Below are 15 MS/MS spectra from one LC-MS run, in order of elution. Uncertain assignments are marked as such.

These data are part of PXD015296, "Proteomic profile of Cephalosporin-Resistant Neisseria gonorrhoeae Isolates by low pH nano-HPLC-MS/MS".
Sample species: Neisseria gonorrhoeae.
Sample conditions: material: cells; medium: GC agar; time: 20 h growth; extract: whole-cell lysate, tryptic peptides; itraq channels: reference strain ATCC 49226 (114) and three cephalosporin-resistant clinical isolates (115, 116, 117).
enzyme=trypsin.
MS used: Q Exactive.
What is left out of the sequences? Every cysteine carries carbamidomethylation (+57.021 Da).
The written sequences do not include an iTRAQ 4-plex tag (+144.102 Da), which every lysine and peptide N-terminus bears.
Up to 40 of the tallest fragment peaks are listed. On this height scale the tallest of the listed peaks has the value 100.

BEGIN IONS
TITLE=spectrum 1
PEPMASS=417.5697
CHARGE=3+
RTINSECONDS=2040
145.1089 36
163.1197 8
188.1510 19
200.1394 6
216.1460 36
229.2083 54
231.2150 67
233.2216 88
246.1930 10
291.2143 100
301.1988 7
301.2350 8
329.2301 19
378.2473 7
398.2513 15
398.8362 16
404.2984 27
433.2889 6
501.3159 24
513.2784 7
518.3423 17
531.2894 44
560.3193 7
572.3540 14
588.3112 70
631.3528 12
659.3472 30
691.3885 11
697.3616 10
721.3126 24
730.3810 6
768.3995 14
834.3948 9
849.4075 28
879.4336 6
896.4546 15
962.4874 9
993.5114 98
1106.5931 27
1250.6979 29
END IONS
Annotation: 145.11 = cleaved tag | 291.21 = y1+ | 378.25 = y2+ | 697.36 = y5+ | 768.40 = y6+ | 879.43 = y7-NH3+ | 896.45 = y7+ | 993.51 = y8+ | 1250.70 = precursor+
Likeliest peptide: LPQAPAESK with a sodium ion in place of a proton (+21.982 Da); the site is not settled, probability 0.90

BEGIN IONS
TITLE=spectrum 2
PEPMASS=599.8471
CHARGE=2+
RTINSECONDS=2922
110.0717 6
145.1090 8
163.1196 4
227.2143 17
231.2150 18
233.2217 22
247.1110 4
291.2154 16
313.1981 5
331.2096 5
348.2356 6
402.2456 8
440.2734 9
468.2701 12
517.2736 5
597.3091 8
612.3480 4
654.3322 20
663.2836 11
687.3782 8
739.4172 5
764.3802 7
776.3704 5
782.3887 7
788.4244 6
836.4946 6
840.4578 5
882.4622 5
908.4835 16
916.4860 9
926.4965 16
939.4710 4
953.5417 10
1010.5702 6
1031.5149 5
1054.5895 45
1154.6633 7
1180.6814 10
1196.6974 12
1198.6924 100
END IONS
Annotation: 145.11 = cleaved tag | 291.22 = y1+ | 468.27 = y7-H2O++ | 840.46 = y6+ | 908.48 = b7+ | 953.54 = y7+ | 1198.69 = precursor+
Likeliest peptide: TIVELADK + a sodium ion in place of a proton (+21.982 Da) (site open), probability 0.40

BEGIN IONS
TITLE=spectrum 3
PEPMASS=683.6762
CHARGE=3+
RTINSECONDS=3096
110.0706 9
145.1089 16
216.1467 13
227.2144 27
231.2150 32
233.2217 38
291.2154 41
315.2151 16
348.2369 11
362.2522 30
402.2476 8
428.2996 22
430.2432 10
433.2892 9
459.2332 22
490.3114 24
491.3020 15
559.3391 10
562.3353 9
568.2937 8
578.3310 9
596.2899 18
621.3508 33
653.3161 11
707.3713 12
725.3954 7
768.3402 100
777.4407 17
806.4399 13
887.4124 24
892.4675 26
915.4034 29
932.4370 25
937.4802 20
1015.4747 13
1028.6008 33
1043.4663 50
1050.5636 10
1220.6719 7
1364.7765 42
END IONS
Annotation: 110.07 = immonium H | 145.11 = cleaved tag | 291.22 = y1+ | 362.25 = y2+ | 433.29 = y3+ | 459.23 = b3+ | 490.31 = y4+ | 568.29 = a4+ | 596.29 = b4+ | 621.35 = y5+ | 653.32 = b5+ | 768.34 = b6+ | 777.44 = y7+ | 887.41 = a7+ | 892.47 = y8+ | 915.40 = b7+ | 1015.47 = a8+ | 1043.47 = b8+
Likeliest peptide: NAEHGDFQIN[+0.9840]GVMGAAK selected as M+1, probability 0.90
Calculated mass: 2047.0037 Da; Cleavages seen: 13 of 16; Taxon: Neisseria gonorrhoeae; Residues whose order the peaks leave open: N1-E3, G11-V12

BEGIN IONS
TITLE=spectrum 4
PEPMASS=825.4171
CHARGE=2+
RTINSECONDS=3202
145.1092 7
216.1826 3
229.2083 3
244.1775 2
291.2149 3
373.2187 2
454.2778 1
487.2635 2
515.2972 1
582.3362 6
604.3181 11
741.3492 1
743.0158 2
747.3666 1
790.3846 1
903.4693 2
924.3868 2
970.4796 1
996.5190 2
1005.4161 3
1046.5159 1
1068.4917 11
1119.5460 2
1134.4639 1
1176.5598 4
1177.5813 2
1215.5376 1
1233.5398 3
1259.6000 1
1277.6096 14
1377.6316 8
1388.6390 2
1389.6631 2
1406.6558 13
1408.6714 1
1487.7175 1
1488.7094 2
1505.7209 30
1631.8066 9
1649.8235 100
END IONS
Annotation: 145.11 = cleaved tag | 216.18 = a1+ | 244.18 = b1+ | 291.21 = y1+ | 373.22 = b2+ | 582.34 = y4+ | 747.37 = b6+ | 790.38 = y6+ | 903.47 = y7+ | 1068.49 = b9+ | 1119.55 = y9+ | 1176.56 = y10+ | 1259.60 = y11-H2O+ | 1277.61 = y11+ | 1388.64 = y12-H2O+ | 1406.66 = y12+ | 1649.82 = precursor+
Likeliest peptide: VETGSEIADFGSK plus a sodium ion in place of a proton (+21.982 Da), site not determined, probability 0.90

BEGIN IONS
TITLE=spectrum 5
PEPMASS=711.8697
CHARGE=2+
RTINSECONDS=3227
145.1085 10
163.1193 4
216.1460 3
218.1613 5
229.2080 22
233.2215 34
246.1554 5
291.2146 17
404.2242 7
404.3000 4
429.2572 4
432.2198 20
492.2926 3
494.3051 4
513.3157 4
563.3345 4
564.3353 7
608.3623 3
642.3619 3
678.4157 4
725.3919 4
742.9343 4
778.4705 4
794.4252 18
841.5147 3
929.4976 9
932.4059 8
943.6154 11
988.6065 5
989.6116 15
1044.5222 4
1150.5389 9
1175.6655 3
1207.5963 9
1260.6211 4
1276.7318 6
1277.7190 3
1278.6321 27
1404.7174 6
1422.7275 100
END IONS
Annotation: 145.11 = cleaved tag | 216.15 = b1+ | 291.21 = y1+ | 929.50 = y7+ | 932.41 = b7+ | 1044.52 = y8+ | 1207.60 = y9+ | 1422.73 = precursor+
Likeliest peptide: AYDTLSDLSK, carrying a sodium ion in place of a proton (+21.982 Da) at an undetermined site, probability 0.40

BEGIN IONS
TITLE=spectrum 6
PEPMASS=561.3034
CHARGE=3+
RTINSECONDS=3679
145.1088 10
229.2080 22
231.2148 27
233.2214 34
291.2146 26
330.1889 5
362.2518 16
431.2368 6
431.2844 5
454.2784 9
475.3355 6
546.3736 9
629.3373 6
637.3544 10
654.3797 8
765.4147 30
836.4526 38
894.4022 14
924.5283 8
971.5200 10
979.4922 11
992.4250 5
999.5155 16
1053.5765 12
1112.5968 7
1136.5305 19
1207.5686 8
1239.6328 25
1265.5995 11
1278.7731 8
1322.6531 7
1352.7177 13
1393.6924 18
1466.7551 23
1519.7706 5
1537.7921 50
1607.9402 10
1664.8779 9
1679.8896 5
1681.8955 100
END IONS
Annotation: 145.11 = cleaved tag | 291.21 = y1+ | 330.19 = b2+ | 362.25 = y2+ | 475.34 = y3+ | 546.37 = y4+ | 629.34 = b5+ | 924.53 = y7+ | 1053.58 = y8+ | 1136.53 = b9+ | 1207.57 = b10+ | 1239.63 = y10+ | 1352.72 = y11+ | 1466.76 = y12+ | 1681.90 = precursor+
Likeliest peptide: ANLGEENLEALAK, carrying a sodium ion in place of a proton (+21.982 Da) at an undetermined site, probability 0.90
Taxon: Neisseria gonorrhoeae

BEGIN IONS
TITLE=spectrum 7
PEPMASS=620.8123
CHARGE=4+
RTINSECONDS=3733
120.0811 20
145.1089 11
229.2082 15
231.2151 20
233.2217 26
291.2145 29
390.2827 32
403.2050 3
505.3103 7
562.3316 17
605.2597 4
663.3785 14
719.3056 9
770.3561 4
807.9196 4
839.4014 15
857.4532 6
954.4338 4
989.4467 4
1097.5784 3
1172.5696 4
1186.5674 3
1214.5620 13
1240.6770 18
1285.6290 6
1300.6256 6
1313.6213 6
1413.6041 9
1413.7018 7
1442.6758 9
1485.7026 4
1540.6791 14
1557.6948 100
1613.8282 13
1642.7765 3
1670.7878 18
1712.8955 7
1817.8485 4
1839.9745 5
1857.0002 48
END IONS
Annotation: 120.08 = immonium F | 145.11 = cleaved tag | 291.21 = y1+ | 390.28 = y2+ | 403.21 = b3+ | 505.31 = y3+ | 562.33 = y4+ | 605.26 = b5+ | 663.38 = y5+ | 719.31 = b6+ | 989.45 = b8+ | 1186.57 = a10+ | 1214.56 = b10+ | 1285.63 = a11+ | 1313.62 = b11+ | 1442.68 = b12+ | 1540.68 = b13-NH3+ | 1557.69 = b13+ | 1670.79 = b14+ | 1817.85 = b15+
Likeliest peptide: SGNSN[+0.9840]NNRPQVEDLFTGDVK, probability 0.85 / SGNSNN[+0.9840]NRPQVEDLFTGDVK, probability 0.10
Localization is not certain.
Calculated mass: 2479.2183 Da; Error: +0.7 ppm; Cleavages seen: 14 of 19; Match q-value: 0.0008; Residues whose order the peaks leave open: S1-N3, S4-N5, N7-R8, P9-Q10

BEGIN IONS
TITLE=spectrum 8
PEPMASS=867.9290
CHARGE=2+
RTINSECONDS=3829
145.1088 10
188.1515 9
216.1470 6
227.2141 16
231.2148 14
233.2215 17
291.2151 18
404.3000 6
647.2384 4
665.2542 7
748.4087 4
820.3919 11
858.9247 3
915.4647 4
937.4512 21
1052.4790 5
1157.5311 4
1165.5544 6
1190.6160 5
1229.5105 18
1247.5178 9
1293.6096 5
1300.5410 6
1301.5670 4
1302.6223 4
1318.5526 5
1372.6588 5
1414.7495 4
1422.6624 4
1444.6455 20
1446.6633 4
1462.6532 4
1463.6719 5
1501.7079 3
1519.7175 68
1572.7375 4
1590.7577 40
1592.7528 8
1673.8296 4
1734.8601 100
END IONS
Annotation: 145.11 = cleaved tag | 188.15 = a1+ | 216.15 = b1+ | 291.22 = y1+ | 820.39 = b6+ | 858.92 = precursor-H2O++ | 915.46 = y7+ | 1052.48 = y8+ | 1165.55 = y9+ | 1293.61 = y10+ | 1422.66 = y11+ | 1444.65 = b12+ | 1501.71 = y12-H2O+ | 1519.72 = y12+ | 1734.86 = precursor+
Likeliest peptide: APEQLDAFAGYDK with a sodium ion in place of a proton (+21.982 Da) (unlocalised), probability 0.90
Taxon: Neisseria gonorrhoeae

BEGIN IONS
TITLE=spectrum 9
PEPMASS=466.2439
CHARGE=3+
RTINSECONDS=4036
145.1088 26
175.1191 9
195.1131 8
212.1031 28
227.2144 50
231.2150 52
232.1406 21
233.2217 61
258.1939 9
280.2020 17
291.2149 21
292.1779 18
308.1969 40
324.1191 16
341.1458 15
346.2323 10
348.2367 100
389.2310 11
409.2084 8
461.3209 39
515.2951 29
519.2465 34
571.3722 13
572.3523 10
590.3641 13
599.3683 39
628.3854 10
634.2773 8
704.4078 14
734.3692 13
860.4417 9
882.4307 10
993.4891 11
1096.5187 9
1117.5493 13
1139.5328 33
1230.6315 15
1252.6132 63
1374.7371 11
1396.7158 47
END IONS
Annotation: no assignments
Likeliest peptide: unknown

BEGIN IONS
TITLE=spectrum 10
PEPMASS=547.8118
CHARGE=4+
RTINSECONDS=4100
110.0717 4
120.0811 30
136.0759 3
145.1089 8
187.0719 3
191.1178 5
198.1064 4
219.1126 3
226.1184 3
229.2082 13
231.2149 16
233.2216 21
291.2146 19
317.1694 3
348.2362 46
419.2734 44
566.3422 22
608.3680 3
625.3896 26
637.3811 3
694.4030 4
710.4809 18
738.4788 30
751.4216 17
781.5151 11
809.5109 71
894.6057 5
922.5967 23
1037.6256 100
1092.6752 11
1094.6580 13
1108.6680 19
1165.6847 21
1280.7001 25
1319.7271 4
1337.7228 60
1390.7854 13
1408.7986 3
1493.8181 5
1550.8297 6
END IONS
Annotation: 120.08 = immonium F | 145.11 = cleaved tag | 187.07 = DA internal | 191.12 = AF-CO internal | 219.11 = AF internal | 291.21 = y1+ | 348.24 = y2+ | 419.27 = y3+ | 566.34 = y4+ | 608.37 = b4-NH3+ | 625.39 = b4+ | 637.38 = y5+ | 694.40 = y6+ | 710.48 = a5+ | 738.48 = b5+ | 751.42 = y7+ | 781.52 = a6+ | 809.51 = b6+ | 894.61 = a7+ | 922.60 = b7+ | 1037.63 = b8+ | 1108.67 = b9+ | 1165.68 = b10+ | 1280.70 = b11+ | 1319.73 = b12-H2O+ | 1337.72 = b12+ | 1493.82 = b14+ | 1550.83 = b15+
Likeliest peptide: RPINIAIDAGN[+0.9840]GVGGAFAGK selected as M+1, probability 0.85
Calculated mass: 2186.2051 Da; Cleavages seen: 16 of 19; Residues whose order the peaks leave open: R1-N4

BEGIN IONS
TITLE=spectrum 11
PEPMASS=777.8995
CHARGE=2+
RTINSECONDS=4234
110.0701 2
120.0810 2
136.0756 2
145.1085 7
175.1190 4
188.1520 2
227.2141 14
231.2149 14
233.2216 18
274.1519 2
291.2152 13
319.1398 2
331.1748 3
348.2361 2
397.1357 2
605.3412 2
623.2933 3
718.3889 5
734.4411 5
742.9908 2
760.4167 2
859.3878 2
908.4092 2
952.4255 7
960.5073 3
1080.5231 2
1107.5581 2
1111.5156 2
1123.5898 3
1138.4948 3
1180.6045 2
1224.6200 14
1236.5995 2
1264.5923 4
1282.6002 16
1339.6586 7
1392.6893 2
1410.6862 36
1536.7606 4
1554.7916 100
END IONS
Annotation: 136.08 = immonium Y | 145.11 = cleaved tag | 188.15 = a1+ | 291.22 = y1+ | 331.17 = b2+ | 859.39 = b6+ | 960.51 = y6+ | 1123.59 = y7+ | 1224.62 = y8+ | 1236.60 = a9+ | 1264.59 = b9+ | 1339.66 = y9+ | 1554.79 = precursor+
Likeliest peptide: ADTYIEYLEK plus a sodium ion in place of a proton (+21.982 Da), site not determined, probability 0.90

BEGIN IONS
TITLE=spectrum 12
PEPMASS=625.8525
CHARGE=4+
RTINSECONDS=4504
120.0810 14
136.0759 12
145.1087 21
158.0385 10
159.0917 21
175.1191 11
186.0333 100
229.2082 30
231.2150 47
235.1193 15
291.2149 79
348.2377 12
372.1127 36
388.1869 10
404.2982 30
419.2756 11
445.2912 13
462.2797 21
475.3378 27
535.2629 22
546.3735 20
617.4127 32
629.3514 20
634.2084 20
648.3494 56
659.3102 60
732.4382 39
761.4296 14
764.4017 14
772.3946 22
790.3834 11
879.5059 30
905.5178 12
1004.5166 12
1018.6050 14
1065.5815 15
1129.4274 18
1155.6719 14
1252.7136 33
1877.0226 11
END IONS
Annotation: 136.08 = immonium Y | 145.11 = cleaved tag | 175.12 = y1+ | 790.38 = b7-H2O+ | 905.52 = y6+ | 1018.61 = y7+ | 1252.71 = y9+
Likeliest peptide: GDYLGGTVQVIPHITDEIKR selected as M+1, probability 0.90
Calculated mass: 2498.3737 Da; Cleavages seen: 4 of 19; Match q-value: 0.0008; Taxon: Neisseria gonorrhoeae; Residues whose order the peaks leave open: G1-I11, P12-H13, T15-K19

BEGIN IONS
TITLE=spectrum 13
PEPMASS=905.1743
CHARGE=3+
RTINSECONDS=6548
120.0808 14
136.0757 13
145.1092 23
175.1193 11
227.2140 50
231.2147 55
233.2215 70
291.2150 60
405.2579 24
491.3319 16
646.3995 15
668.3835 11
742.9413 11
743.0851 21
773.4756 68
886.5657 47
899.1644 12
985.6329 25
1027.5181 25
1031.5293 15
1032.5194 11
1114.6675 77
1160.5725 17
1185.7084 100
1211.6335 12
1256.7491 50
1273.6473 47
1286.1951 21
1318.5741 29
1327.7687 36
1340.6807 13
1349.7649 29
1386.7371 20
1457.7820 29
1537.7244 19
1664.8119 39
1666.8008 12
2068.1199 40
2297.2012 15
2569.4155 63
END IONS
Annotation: 120.08 = immonium F | 145.11 = cleaved tag | 291.22 = y1+ | 405.26 = y3+ | 646.40 = y5+ | 773.48 = b5+ | 886.57 = b6+ | 899.16 = precursor-H2O+++ | 985.63 = b7+ | 1031.53 = y8+ | 1114.67 = b8+ | 1160.57 = y9+ | 1185.71 = b9+ | 1256.75 = b10+ | 1273.65 = y10+ | 1327.77 = b11+ | 1386.74 = y11+ | 1457.78 = y12+ | 2068.12 = b17+ | 2297.20 = y21+
Likeliest peptide: KLGGEIVEAAAILEFTDLQGGK plus a sodium ion in place of a proton (+21.982 Da), site not determined, probability 0.90
Taxon: Neisseria gonorrhoeae

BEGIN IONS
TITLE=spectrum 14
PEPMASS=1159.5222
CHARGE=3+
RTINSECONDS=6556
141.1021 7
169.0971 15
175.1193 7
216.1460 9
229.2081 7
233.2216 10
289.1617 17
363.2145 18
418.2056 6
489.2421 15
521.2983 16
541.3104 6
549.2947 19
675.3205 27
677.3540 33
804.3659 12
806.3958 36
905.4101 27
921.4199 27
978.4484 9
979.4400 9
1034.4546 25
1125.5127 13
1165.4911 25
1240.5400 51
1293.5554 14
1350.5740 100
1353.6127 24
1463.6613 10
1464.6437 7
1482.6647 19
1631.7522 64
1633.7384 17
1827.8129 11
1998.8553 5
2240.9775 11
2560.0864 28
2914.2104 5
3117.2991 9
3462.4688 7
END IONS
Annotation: 141.10 = PA-CO internal | 169.10 = PA internal | 175.12 = y1+ | 216.15 = b1+ | 289.16 = y2+ | 363.21 = b2+ | 418.21 = y3+ | 489.24 = y4+ | 521.30 = a3+ | 549.29 = b3+ | 675.32 = y5+ | 677.35 = b4+ | 804.37 = y6+ | 806.40 = b5+ | 905.41 = y7+ | 921.42 = b6+ | 978.45 = b7+ | 1034.45 = y8+ | 1125.51 = b8+ | 1240.54 = b9+ | 1353.61 = b10+ | 1464.64 = b11-H2O+ | 1482.66 = b11+
Likeliest peptide: AFWQEN[+0.9840]GFDIESEEPAIGQM[+15.9949]ETEWAENR selected as M+2, probability 0.90
Calculated mass: 3473.5116 Da; Cleavages seen: 19 of 27; Residues whose order the peaks leave open: S12-M20

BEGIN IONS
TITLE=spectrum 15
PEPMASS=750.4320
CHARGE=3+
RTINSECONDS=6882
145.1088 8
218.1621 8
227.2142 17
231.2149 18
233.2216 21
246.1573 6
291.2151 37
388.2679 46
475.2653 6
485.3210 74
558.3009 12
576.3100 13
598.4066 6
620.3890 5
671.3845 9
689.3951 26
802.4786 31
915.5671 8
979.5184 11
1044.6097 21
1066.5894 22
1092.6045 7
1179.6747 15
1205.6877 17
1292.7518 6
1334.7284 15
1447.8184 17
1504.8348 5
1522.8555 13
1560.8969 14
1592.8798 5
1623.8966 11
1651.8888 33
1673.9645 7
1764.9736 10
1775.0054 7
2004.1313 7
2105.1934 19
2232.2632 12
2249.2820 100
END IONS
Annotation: 145.11 = cleaved tag | 218.16 = a1+ | 246.16 = b1+ | 291.22 = y1+ | 388.27 = y2+ | 475.27 = b3+ | 485.32 = y3+ | 558.30 = b4-H2O+ | 576.31 = b4+ | 598.41 = y4+ | 671.38 = b5-H2O+ | 689.40 = b5+ | 802.48 = b6+ | 915.57 = b7+ | 979.52 = y7+ | 1044.61 = b8+ | 1092.60 = y8+ | 1205.69 = y9+ | 1334.73 = y10+ | 1447.82 = y11+ | 1504.83 = b12-H2O+ | 1522.86 = b12+ | 1560.90 = y12+ | 1623.90 = a13+ | 1651.89 = b13+ | 1764.97 = b14+ | 2004.13 = y16+ | 2249.28 = precursor+
Likeliest peptide: TTQTLLIELLTEELPPK plus a sodium ion in place of a proton (+21.982 Da), site not determined, probability 0.90
Taxon: Neisseria gonorrhoeae